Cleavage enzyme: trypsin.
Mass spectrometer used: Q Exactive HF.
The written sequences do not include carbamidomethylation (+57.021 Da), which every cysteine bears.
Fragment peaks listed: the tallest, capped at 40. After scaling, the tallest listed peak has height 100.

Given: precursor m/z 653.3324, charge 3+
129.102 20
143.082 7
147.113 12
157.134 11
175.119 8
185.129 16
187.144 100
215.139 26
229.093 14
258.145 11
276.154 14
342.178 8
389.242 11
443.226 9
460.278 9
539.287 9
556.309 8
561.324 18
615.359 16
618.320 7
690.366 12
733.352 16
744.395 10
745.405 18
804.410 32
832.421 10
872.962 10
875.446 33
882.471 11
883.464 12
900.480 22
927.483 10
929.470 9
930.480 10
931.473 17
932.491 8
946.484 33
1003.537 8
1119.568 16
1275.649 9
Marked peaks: {"y1 +R": 175.12, "y5": 618.32, "y6 +D": 733.35, "y7 +V": 832.42, "b8": 927.48}
Candidate: KLQAELEDAQVDIDTNR [90%]
Mods: none
Elemental formula: C81H136N24O32
Theoretical neutral mass: 1956.9752 Da
Error: +0.1 ppm
Explained intensity: 8%
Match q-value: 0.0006
Stretches of unproven order: K1-D8, A9-Q10, I13-N16